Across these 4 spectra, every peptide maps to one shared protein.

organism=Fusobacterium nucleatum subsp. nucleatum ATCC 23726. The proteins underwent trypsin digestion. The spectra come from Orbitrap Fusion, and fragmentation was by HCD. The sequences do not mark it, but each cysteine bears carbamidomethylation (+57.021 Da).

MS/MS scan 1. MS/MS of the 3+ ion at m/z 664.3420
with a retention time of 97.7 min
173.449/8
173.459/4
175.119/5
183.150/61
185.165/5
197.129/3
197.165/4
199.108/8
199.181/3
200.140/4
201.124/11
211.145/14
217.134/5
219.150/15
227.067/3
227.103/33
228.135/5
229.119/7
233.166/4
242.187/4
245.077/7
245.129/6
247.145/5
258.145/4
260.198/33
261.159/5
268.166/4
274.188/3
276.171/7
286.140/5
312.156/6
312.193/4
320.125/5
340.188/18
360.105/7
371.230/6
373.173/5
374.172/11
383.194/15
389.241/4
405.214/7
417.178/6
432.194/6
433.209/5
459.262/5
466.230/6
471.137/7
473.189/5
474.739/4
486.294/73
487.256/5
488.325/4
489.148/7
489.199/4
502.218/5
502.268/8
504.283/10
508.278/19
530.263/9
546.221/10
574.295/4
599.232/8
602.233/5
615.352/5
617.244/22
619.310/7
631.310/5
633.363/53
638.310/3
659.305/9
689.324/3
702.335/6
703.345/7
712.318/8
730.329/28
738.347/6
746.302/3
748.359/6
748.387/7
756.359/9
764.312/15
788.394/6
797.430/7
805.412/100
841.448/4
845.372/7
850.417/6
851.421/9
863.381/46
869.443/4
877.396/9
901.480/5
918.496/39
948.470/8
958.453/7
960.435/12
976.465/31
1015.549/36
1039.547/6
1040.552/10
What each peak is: 260.198 -> y2; 389.241 -> y3; 486.294 -> y4; 633.363 -> y5; 748.387 -> y6; 805.412 -> y7; 918.496 -> y8; 1015.549 -> y9; 508.278 -> y9^2+; 247.145 -> b2; 504.283 -> b4; 619.310 -> b5; 748.359 -> b6; 863.381 -> b7; 432.194 -> b7^2+; 976.465 -> b8; 242.187 -> y2-H2O; 371.230 -> y3-H2O; 615.352 -> y5-H2O; 487.256 -> b4-NH3; 845.372 -> b7-H2O; 958.453 -> b8-H2O; 219.150 -> a2; 948.470 -> a8; 183.150 -> int LP-CO; 199.108 -> int PE-CO; 201.124 -> int DL-CO; 211.145 -> int LP; 217.134 -> int FP-CO; 227.067 -> int ED-H2O; 227.103 -> int PE; 229.119 -> int DL; 245.077 -> int ED; 245.129 -> int FP; 258.145 -> int KE; 268.166 -> int PIG; 276.171 -> int FK; 286.140 -> int IGD; 320.125 -> int GDF; 340.188 -> int PEI; 360.105 -> int DED; 373.173 -> int KED; 374.172 -> int FPE; 383.194 -> int PIGD; 405.214 -> int FKE; 417.178 -> int GDFP; 433.209 -> int IGDF; 473.189 -> int DEDL; 489.148 -> int EDED; 489.199 -> int DFPE; 502.218 -> int KEDE; 530.263 -> int PIGDF
Match: VFKEDEDLPIGDFPEIK
Probability: 99%
Could also be: none in contention

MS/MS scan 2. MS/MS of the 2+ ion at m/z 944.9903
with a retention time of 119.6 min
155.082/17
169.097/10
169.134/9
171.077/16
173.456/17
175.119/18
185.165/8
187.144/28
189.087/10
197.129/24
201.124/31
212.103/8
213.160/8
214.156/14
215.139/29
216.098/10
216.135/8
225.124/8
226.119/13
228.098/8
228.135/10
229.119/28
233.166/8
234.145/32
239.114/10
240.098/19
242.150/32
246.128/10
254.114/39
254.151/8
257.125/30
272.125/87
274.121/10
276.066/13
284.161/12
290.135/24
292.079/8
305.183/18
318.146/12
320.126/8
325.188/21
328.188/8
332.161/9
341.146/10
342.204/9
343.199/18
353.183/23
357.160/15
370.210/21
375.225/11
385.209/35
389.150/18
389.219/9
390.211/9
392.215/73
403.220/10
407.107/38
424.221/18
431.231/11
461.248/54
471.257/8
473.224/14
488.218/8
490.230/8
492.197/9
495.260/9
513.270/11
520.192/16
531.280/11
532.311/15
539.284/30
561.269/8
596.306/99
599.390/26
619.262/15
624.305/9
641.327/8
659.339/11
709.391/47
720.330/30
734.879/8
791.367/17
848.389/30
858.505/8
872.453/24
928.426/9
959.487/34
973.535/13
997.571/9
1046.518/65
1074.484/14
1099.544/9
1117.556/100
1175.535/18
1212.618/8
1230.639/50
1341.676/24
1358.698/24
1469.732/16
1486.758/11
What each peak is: 234.145 -> y2; 305.183 -> y3; 392.215 -> y4; 539.284 -> y5; 596.306 -> y6; 709.391 -> y7; 872.453 -> y8; 959.487 -> y9; 1046.518 -> y10; 1117.556 -> y11; 1230.639 -> y12; 1358.698 -> y13; 1486.758 -> y14; 189.087 -> b2; 290.135 -> b3; 403.220 -> b4; 531.280 -> b5; 659.339 -> b6; 216.135 -> y2-H2O; 1099.544 -> y11-H2O; 1341.676 -> y13-NH3; 1469.732 -> y14-NH3; 734.879 -> y14-H2O^2+; 171.077 -> b2-H2O; 272.125 -> b3-H2O; 385.209 -> b4-H2O; 513.270 -> b5-H2O; 641.327 -> b6-H2O; 375.225 -> a4; 187.144 -> int TL-CO; 197.129 -> int TL-H2O; 214.156 -> int LQ-CO; 215.139 -> int TL; 242.150 -> int LQ; 257.125 -> int QQ; 325.188 -> int TLQ-H2O; 343.199 -> int TLQ; 370.210 -> int LQQ; 471.257 -> int TLQQ
Match: TSTLQQLASSYLGFSASK
Probability: 99%
Could also be: none in contention

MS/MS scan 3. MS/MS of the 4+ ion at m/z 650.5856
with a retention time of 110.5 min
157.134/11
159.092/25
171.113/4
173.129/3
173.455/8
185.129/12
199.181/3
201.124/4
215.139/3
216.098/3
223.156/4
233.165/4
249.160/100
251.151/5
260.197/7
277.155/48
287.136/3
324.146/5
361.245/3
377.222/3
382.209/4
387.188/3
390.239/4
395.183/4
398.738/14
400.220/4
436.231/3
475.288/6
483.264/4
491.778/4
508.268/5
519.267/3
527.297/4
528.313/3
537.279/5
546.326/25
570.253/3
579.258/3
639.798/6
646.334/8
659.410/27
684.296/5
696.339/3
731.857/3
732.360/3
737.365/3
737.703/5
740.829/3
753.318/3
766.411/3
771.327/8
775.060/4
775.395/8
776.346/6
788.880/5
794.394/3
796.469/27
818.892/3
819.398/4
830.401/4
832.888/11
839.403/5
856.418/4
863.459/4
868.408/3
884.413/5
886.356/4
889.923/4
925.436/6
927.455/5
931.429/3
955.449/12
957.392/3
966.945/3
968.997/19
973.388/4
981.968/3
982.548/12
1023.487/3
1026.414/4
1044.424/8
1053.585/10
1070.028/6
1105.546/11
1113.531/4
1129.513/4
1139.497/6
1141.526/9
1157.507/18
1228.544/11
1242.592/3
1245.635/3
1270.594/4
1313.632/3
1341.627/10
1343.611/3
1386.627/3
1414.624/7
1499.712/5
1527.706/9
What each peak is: 260.197 -> y2; 361.245 -> y3; 475.288 -> y4; 546.326 -> y5; 659.410 -> y6; 796.469 -> y7; 398.738 -> y7^2+; 982.548 -> y8; 491.778 -> y8^2+; 1053.585 -> y9; 527.297 -> y9^2+; 968.997 -> y17^2+; 646.334 -> y17^3+; 1070.028 -> y19^2+; 1105.546 -> y20^2+; 737.365 -> y20^3+; 775.060 -> y21^3+; 277.155 -> b2; 390.239 -> b3; 528.313 -> y5-H2O; 483.264 -> y8-NH3^2+; 249.160 -> a2; 157.134 -> int LA-CO; 173.129 -> int SI-CO; 185.129 -> int LA; 201.124 -> int SI; 215.139 -> int TL; 216.098 -> int NT; 223.156 -> int HI-CO; 251.151 -> int HI; 287.136 -> int ANT; 324.146 -> int WH; 387.188 -> int LASD; 395.183 -> int AWH; 400.220 -> int IANT; 436.231 -> int HIAN; 508.268 -> int IAWH; 684.296 -> int PDREGE; 159.092 -> imm W; 737.703 -> y20^3+ M+1; 775.395 -> y21^3+ M+1
Match: IYLASDPDREGESIAWHIANTLK
Probability: 99%
Could also be: none in contention

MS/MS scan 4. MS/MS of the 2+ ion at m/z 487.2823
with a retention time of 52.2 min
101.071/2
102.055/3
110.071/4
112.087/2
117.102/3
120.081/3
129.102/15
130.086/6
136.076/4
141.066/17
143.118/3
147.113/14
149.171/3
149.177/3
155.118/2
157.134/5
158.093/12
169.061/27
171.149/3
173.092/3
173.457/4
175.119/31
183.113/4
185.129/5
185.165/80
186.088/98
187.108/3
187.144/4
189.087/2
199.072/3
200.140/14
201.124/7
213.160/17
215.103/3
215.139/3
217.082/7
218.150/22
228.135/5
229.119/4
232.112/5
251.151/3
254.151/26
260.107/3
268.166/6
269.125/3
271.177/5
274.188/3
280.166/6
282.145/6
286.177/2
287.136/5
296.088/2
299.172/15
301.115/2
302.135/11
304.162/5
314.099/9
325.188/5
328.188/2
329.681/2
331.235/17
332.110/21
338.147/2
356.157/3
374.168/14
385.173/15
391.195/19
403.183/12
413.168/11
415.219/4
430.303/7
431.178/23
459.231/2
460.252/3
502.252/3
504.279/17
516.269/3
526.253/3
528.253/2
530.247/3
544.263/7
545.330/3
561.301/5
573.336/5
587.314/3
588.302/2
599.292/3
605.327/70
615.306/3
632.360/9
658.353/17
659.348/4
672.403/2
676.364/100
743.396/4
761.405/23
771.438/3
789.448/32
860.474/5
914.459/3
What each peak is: 147.113 -> y1; 218.150 -> y2; 331.235 -> y3; 430.303 -> y4; 545.330 -> y5; 632.360 -> y6; 761.405 -> y7; 860.474 -> y8; 213.160 -> b2; 544.263 -> b5; 129.102 -> y1-H2O; 130.086 -> y1-NH3; 200.140 -> y2-H2O; 201.124 -> y2-NH3; 743.396 -> y7-H2O; 526.253 -> b5-H2O; 185.165 -> a2; 516.269 -> a5; 302.135 -> int SDV; 314.099 -> int ESD-H2O; 328.188 -> int DVI; 332.110 -> int ESD; 415.219 -> int SDVI; 431.178 -> int VESD; 102.055 -> imm E
Match: LVESDVIAK
Probability: 99%
Could also be: none in contention
Probable second peptide in the scan: ANIATLSER (2+, m/z 487.77): 175.119 -> y1; 186.088 -> b2; 299.172 -> b3; 304.162 -> y2; 391.195 -> y3; 504.279 -> y4; 605.327 -> y5; 676.364 -> y6; 789.448 -> y7

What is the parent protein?
DNA topoisomerase 1 (topA, D5RCN1).

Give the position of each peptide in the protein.
IYLASDPDREGESIAWHIANTLK (85-107), TSTLQQLASSYLGFSASK (261-278), VFKEDEDLPIGDFPEIK (422-438), LVESDVIAK (573-581).

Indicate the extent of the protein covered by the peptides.
Sequence coverage: 67/756 residues, 9%.